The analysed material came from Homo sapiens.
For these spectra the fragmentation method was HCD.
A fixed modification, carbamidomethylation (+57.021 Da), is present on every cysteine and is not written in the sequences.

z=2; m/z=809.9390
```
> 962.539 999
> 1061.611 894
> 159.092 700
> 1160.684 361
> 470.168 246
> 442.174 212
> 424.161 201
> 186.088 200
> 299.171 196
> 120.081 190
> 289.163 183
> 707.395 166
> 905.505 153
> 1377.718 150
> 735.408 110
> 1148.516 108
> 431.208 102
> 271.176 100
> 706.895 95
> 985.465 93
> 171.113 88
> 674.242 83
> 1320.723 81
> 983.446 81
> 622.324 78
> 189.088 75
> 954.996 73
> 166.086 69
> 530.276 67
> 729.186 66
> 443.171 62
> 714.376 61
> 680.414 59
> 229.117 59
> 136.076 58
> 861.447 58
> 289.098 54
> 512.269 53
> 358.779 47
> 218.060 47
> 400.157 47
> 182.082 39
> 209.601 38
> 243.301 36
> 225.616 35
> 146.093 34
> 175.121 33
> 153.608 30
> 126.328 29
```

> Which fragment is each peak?
175.121 = y1 +R, 289.163 = y3 +GG, 622.324 = y6 +YAV, 735.408 = y7 +L, 905.505 = y9 +GL, 962.539 = y10 +G, 1061.611 = y11 +V, 1160.684 = y12 +V, 1320.723 = y13 +C, 1377.718 = y14 +G, 171.113 = b2 +GL, 299.171 = b4 +AG, 271.176 = a4, 218.060 = int(GC), 289.098 = int(AGC), 136.076 = imm(Y)

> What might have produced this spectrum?
GLAGCVVGGLLYAVGGR (confident, 99%)

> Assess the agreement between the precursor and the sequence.
Computed m/z 809.9403, giving -1.6 ppm error.

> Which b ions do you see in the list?
b2 and b4.

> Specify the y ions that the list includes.
y1, y3, y6, y7, y9, y10, y11, y12, y13 and y14.